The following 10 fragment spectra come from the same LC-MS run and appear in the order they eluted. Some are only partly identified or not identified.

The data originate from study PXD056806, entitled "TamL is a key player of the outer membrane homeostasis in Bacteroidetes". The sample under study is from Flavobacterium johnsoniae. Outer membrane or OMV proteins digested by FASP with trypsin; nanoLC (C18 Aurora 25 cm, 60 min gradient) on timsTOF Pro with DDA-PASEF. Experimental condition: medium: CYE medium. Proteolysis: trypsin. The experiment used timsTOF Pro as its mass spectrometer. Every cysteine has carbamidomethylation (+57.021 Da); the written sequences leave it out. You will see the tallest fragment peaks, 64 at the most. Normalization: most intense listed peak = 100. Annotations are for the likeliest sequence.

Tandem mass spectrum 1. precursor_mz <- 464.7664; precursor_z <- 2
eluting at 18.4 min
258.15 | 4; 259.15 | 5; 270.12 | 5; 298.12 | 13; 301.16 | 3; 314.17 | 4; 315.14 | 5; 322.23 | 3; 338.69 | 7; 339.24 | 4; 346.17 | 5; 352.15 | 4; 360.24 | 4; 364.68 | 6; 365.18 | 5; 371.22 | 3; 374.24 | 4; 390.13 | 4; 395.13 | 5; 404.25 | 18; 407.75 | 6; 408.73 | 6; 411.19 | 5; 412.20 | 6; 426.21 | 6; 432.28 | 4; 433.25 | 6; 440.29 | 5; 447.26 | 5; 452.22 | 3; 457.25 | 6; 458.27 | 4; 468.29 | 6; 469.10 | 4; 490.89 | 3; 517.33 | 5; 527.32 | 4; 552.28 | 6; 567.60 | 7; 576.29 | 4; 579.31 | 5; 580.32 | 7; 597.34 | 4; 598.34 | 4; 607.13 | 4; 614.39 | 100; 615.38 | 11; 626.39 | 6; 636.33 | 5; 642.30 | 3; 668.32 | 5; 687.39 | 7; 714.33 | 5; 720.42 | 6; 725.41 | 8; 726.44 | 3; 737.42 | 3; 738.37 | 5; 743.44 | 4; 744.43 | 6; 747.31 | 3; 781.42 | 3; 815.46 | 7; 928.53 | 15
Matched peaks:
m/z 258.15: y2-H2O
m/z 298.12: b2-NH3
m/z 315.14: b2
m/z 404.25: y3
m/z 412.20: b3
m/z 517.33: y4
m/z 614.39: y5
m/z 725.41: y6-NH3
m/z 928.53: parent
Match: WQPLKEK
P(correct): 0.85
Alternative assignments: another sequence or form (0.15)
Formula: C44H69N11O11 | Mass error: +0.5 ppm | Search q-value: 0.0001 | Measured neutral mass: 927.518 Da | Order not shown by the fragments: W1-Q2, K5-K7

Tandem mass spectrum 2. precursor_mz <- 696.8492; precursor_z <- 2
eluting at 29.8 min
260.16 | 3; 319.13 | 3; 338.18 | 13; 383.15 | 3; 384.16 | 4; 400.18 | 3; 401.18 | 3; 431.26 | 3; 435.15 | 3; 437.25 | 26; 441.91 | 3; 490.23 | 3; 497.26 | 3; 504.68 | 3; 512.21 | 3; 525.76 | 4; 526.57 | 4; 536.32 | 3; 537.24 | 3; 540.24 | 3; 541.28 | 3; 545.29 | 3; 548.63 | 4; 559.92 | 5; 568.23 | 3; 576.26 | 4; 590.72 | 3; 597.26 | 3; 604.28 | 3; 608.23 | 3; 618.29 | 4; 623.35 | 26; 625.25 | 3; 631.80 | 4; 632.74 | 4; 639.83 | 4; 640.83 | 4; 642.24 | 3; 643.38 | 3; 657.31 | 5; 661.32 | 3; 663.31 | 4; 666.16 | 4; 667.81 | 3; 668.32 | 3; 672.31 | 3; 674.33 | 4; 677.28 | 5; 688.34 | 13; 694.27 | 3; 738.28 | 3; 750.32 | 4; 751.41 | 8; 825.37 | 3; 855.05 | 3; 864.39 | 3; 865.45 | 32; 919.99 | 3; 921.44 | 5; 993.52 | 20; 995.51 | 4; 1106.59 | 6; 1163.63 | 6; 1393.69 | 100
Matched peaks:
m/z 623.35: y5
m/z 625.25: b6-NH3
m/z 639.83: y11^2
m/z 688.34: parent-NH3^2
m/z 751.41: y6
m/z 865.45: y7
Match: NTTPNNQTIYAR
P(correct): 0.90
Formula: C58H93N19O21 | Mass error: +3.2 ppm | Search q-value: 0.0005 | Protein's organism: Flavobacterium johnsoniae | Measured neutral mass: 1391.684 Da | Order not shown by the fragments: T2-N5, T8-R12

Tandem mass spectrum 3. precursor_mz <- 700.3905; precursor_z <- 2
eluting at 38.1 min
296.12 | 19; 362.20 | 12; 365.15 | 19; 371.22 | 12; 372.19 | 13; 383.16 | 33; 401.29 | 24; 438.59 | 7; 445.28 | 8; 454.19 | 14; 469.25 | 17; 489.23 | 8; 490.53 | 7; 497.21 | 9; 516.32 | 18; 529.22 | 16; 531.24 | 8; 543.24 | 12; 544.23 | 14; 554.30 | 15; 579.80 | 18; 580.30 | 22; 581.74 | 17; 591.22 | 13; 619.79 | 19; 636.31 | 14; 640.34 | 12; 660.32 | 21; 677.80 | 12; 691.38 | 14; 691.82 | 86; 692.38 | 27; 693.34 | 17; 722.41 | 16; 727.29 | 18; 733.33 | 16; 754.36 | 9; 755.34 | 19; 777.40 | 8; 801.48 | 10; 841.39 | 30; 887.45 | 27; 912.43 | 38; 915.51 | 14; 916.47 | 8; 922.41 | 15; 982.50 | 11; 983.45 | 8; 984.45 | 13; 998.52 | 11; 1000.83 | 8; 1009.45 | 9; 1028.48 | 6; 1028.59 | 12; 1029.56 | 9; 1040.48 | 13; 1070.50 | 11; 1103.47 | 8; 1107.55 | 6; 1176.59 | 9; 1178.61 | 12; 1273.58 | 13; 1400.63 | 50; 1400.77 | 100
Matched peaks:
m/z 371.22: b3
m/z 579.80: y10^2
m/z 580.30: y10^2 iso1
m/z 691.38: parent-H2O^2
m/z 722.41: b6
m/z 916.47: y8
m/z 998.52: b8
m/z 1029.56: y9
Match: IKEIHTFEGLGR
P(correct): 0.45
Alternative assignments: IKELHTFEGLGR (0.45)
Measured neutral mass: 1398.766 Da

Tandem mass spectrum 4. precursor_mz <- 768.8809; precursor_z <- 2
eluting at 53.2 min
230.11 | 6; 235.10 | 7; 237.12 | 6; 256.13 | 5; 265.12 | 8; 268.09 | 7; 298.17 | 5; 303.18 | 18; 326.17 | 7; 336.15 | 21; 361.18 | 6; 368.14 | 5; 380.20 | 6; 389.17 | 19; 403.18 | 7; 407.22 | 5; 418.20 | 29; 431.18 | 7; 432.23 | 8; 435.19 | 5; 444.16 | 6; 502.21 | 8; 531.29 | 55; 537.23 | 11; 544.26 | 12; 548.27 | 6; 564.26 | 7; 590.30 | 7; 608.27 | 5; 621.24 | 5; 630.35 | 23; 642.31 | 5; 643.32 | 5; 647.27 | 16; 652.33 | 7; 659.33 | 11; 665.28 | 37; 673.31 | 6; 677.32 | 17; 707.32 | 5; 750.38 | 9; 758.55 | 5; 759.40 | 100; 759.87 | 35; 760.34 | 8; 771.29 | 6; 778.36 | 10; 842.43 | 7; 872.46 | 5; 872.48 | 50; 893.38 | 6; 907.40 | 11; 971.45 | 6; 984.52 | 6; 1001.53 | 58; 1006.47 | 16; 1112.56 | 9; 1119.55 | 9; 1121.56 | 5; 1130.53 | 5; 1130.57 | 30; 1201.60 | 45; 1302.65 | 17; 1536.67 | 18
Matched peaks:
m/z 303.18: y2
m/z 336.15: b3
m/z 389.17: b4-H2O
m/z 418.20: y3
m/z 431.18: internal-TAEE
m/z 531.29: y4
m/z 630.35: y5
m/z 643.32: y11-NH3^2
m/z 647.27: b6-H2O
m/z 665.28: b6
m/z 759.40: y6
m/z 759.87: parent-H2O^2
m/z 778.36: b7
m/z 872.48: y7
m/z 907.40: b8
m/z 1001.53: y8
m/z 1006.47: b9
m/z 1112.56: y9-H2O
m/z 1119.55: b10
m/z 1130.57: y9
m/z 1201.60: y10
m/z 1302.65: y11
Match: YATAEEIEVIDQR
P(correct): 0.99
Formula: C66H105N17O25 | Mass error: +0.3 ppm | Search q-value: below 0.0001 | Protein's organism: Flavobacterium johnsoniae | Measured neutral mass: 1535.747 Da | Order not shown by the fragments: Y1-A2, Q12-R13

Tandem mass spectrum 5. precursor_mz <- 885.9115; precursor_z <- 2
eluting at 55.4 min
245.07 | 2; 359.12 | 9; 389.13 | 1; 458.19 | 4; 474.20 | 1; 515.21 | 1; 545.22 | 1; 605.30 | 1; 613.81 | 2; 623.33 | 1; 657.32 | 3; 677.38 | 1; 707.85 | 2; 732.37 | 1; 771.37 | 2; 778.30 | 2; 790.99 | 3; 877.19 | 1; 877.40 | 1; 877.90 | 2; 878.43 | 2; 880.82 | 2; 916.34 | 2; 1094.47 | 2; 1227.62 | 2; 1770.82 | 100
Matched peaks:
m/z 359.12: b3
m/z 458.19: b4
m/z 474.20: b8-H2O^2
m/z 545.22: b5
m/z 605.30: y10-NH3^2
m/z 613.81: y10^2
m/z 657.32: y11^2
m/z 677.38: y6
m/z 771.37: y13^2
m/z 877.40: parent-NH3^2
m/z 1094.47: b9
m/z 1770.82: parent
Match: NDEVSPWHEAFVNAR
P(correct): 0.90
Formula: C78H111N23O25 | Mass error: -2.1 ppm | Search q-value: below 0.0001 | Protein's organism: Flavobacterium johnsoniae | Measured neutral mass: 1769.808 Da | Order not shown by the fragments: N1-D2, P6-E9, A10-R15

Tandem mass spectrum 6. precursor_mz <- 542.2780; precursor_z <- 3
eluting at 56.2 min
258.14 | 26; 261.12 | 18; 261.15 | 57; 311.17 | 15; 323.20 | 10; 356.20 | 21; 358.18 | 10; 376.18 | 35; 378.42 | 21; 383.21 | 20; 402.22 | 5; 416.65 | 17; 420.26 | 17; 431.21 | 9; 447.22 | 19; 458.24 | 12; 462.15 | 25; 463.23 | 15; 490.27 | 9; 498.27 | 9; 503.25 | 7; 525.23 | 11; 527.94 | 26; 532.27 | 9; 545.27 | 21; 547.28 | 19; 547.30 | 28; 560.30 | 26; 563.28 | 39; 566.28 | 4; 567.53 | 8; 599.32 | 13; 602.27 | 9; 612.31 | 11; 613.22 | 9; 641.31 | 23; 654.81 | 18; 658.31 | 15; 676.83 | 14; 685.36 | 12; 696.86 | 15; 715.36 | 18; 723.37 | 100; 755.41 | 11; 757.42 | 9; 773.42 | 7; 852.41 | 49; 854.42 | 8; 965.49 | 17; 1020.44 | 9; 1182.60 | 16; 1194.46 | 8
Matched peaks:
m/z 261.15: y2
m/z 311.17: b3-H2O
m/z 358.18: y3-H2O
m/z 376.18: y3
m/z 447.22: y4
m/z 503.25: internal-YPLE
m/z 545.27: b5-H2O
m/z 560.30: y5
m/z 563.28: b5
m/z 723.37: y6
m/z 755.41: b7-H2O
m/z 773.42: b7
m/z 852.41: y7
m/z 965.49: y8
Match: EKAAYPLEYIADNK
P(correct): 0.99
Formula: C74H113N17O24 | Mass error: -1.4 ppm | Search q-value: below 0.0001 | Protein's organism: Flavobacterium johnsoniae | Measured neutral mass: 1623.812 Da | Order not shown by the fragments: E1-Y5, N13-K14

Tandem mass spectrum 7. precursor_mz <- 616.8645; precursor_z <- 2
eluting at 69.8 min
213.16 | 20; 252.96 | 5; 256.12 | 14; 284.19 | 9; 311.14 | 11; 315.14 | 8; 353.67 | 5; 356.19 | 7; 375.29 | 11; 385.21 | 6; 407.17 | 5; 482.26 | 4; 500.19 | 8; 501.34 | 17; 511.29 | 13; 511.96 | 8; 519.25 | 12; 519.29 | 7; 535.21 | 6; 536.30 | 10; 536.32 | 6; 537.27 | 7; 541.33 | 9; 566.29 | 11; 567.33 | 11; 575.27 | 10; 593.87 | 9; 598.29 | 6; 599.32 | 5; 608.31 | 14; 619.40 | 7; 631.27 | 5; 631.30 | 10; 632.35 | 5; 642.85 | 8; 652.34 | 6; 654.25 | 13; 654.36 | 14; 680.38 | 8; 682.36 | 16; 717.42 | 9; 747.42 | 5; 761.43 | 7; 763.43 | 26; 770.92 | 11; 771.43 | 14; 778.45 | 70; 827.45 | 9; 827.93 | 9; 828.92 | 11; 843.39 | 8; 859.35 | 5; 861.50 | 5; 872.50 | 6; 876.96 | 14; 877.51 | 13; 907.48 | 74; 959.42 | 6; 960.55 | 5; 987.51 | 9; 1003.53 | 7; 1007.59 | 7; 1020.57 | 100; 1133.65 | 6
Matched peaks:
m/z 213.16: b2
m/z 356.19: internal-NQL
m/z 501.34: y4
m/z 519.25: internal-YNQL
m/z 535.21: internal-EYNQ
m/z 567.33: y9^2
m/z 778.45: y6
m/z 907.48: y7
m/z 1020.57: y8
m/z 1133.65: y9
Match: VLLEYNQLLK
P(correct): 0.90
Alternative assignments: LVLYNELGAIK (0.05)
Formula: C58H97N13O16 | Mass error: -2.6 ppm | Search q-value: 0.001 | Protein's organism: Flavobacterium johnsoniae | Measured neutral mass: 1231.714 Da | Order not shown by the fragments: Y5-N6, Q7-K10

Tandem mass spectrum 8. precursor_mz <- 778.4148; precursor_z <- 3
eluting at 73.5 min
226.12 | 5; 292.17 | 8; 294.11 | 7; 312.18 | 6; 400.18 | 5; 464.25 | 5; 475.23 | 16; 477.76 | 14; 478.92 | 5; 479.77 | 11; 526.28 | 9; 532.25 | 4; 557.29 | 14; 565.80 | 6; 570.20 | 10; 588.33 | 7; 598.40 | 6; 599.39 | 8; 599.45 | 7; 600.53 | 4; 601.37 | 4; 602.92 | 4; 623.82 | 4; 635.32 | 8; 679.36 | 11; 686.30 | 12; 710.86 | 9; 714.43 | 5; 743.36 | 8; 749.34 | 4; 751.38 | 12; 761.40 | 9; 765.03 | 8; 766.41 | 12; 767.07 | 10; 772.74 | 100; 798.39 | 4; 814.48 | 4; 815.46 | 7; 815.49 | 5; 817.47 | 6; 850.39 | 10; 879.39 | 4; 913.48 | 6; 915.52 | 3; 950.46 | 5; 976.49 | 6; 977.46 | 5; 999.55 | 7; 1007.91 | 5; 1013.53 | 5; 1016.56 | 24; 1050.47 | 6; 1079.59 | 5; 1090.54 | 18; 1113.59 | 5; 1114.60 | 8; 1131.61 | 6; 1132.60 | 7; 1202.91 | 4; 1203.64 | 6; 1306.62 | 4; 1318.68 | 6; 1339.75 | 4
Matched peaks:
m/z 292.17: b2
m/z 557.29: y10-NH3^2
m/z 565.80: y10^2
m/z 598.40: y5
m/z 749.34: b7
m/z 751.38: b14-H2O^2
m/z 772.74: parent-NH3^3
m/z 814.48: y7
m/z 915.52: y8
m/z 977.46: b9
m/z 999.55: y9-NH3
m/z 1016.56: y9
m/z 1090.54: b10
m/z 1113.59: y10-NH3
m/z 1203.64: b11
m/z 1339.75: y12-NH3
Match: YKDGGIDEVLINTTTDPQLLK
P(correct): 0.90
Formula: C103H169N25O36 | Mass error: +2.7 ppm | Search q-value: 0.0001 | Protein's organism: Flavobacterium johnsoniae | Measured neutral mass: 2332.223 Da | Order not shown by the fragments: Y1-K2, D3-D7, E8-V9, T15-D16, P17-K21

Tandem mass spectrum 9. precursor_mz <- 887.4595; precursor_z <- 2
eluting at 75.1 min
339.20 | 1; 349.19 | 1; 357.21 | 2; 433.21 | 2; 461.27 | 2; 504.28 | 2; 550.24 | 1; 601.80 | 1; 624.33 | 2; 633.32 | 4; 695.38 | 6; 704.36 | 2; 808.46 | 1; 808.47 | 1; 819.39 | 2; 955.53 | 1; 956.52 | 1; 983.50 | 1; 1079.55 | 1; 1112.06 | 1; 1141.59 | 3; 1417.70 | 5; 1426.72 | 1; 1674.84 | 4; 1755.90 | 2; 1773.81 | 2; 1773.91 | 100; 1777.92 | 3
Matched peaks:
m/z 339.20: b3-H2O
m/z 357.21: b3
m/z 461.27: y4
m/z 504.28: b4
m/z 624.33: y5
m/z 633.32: b5
m/z 695.38: y6
m/z 704.36: b6
m/z 808.46: y7
m/z 819.39: b7
m/z 955.53: y8
m/z 1079.55: b9
m/z 1141.59: y10
m/z 1417.70: y12
m/z 1426.72: b12
m/z 1674.84: y14
m/z 1773.91: parent
Match: VKEFEADFLAYLNSK
P(correct): 0.99
Formula: C83H124N18O25 | Mass error: +3.3 ppm | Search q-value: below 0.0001 | Protein's organism: Flavobacterium johnsoniae | Measured neutral mass: 1772.904 Da | Order not shown by the fragments: K2-E3, N13-K15

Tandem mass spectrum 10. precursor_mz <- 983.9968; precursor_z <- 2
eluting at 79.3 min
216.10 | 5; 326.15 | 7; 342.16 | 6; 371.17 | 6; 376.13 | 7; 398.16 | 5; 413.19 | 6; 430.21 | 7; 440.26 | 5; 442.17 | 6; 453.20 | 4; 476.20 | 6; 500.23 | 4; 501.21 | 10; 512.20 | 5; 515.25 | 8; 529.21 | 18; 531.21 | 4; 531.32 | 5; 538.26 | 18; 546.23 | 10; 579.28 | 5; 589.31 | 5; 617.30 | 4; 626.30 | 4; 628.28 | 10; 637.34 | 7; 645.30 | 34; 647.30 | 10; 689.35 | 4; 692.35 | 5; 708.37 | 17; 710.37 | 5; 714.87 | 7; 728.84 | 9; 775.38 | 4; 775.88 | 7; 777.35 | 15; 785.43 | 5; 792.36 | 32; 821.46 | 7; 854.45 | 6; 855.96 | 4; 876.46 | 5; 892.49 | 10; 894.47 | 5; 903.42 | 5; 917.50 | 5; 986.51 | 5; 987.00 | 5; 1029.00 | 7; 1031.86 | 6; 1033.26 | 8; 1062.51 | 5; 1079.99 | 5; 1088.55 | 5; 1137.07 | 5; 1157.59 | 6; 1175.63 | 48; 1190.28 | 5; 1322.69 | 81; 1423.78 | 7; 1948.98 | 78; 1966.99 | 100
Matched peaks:
m/z 216.10: b2
m/z 326.15: b3-H2O
m/z 398.16: b4-NH3
m/z 430.21: internal-QAMV
m/z 529.21: b5-NH3
m/z 538.26: y4
m/z 546.23: b5
m/z 628.28: b6-NH3
m/z 637.34: y5
m/z 645.30: b6
m/z 708.37: y6
m/z 792.36: b7
m/z 821.46: y7
m/z 876.46: y15^2
m/z 892.49: y8
m/z 1175.63: y10
m/z 1322.69: y11
m/z 1966.99: parent
Match: QSQAMVFPWAIAVYNNK
P(correct): 0.99
Formula: C91H135N23O24S | Mass error: +1.0 ppm | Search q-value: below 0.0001 | Measured neutral mass: 1965.979 Da | Order not shown by the fragments: Q1-S2, Q3-M5, P8-W9, Y14-K17